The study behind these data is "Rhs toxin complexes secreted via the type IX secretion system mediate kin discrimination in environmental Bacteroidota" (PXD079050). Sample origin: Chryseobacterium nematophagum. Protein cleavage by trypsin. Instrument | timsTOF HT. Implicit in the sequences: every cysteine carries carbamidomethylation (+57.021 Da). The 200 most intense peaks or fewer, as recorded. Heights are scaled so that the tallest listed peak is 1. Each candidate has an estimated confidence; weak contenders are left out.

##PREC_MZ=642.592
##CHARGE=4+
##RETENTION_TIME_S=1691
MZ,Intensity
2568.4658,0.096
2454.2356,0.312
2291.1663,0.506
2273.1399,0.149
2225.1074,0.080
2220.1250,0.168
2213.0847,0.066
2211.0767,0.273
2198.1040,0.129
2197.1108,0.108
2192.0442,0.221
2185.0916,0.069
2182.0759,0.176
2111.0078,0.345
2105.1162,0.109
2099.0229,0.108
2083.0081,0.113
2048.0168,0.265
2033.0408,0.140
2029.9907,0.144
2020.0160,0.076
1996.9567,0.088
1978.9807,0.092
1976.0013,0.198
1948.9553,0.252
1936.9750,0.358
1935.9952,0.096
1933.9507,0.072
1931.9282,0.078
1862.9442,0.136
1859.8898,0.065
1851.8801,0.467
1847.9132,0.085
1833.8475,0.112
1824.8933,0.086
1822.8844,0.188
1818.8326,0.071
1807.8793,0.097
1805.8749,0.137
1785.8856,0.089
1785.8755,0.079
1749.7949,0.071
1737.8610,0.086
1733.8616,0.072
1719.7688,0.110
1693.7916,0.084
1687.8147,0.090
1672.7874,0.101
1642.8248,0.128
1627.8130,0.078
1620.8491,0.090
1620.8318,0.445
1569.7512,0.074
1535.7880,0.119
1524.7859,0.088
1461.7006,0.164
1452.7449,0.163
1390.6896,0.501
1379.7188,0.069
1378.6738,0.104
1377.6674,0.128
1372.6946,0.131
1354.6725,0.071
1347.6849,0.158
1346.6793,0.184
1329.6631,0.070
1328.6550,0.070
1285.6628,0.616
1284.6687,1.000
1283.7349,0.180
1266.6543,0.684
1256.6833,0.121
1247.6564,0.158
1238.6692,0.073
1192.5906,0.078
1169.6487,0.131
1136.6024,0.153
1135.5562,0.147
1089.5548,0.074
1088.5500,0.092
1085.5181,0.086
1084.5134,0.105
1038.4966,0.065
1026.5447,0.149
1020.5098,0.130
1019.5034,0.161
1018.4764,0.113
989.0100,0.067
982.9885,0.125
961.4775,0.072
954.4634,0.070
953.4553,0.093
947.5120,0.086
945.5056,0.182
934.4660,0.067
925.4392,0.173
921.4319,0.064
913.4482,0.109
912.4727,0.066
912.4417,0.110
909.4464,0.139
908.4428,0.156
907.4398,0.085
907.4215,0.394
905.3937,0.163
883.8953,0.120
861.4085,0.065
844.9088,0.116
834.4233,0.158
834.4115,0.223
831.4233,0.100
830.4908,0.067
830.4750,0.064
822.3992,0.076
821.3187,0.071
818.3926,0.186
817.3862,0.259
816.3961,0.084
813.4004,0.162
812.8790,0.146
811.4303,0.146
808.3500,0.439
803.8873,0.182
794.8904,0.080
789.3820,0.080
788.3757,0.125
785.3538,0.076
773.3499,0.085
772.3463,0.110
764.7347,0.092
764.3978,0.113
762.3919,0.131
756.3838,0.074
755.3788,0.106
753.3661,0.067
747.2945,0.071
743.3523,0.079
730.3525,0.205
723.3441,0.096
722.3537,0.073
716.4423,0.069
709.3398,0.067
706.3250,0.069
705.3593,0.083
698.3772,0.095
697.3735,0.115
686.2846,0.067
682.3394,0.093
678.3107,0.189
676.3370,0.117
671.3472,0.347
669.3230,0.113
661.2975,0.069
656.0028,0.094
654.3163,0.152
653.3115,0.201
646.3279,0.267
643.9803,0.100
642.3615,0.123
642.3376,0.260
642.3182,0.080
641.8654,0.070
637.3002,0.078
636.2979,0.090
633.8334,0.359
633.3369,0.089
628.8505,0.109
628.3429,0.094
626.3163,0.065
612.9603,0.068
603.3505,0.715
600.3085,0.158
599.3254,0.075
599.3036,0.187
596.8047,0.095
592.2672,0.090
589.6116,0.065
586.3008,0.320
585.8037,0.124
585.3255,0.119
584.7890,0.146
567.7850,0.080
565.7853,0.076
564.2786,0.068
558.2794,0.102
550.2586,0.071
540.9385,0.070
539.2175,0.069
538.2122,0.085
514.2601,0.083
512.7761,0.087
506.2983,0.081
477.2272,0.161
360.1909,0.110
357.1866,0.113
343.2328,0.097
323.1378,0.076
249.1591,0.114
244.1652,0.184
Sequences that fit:
* IYADKNNKPAEYSKDNIPYVPK (0.99)
Mods: none | Chemical formula: C117H179N29O36 | Bonds covered: 16 of 21 | Observed mass: 2566.339 Da
Fragment ions:
- 244.1652: y2 +PK
- 343.2328: y3 +V
- 506.2983: y4 +Y
- 603.3505: y5 +P
- 716.4423: y6 +I
- 830.4750: y7 +N
- 945.5056: y8 +D
- 1452.7449: y12
- 762.3919: y13^2 +A
- 1620.8318: y14 +P
- 540.9385: y14^3
- 1862.9442: y16 +NK
- 989.0100: y17^2 +N
- 2105.1162: y18 +K
- 2220.1250: y19 +D
- 2291.1663: y20 +A
- 764.3978: y20^3
- 2454.2356: y21 +Y
- 705.3593: b6
- 1737.8610: b15
- 1851.8801: b16 +N
- 982.9885: b17^2 +I
- 2225.1074: b19 +PY
- 2273.1399: y20-H2O
- 1026.5447: b9-H2O
- 514.2601: b9-NH3^2
- 249.1591: a2
- 357.1866: int(KNN)
- 360.1909: int(PYV)
- 764.7347: y20^3+i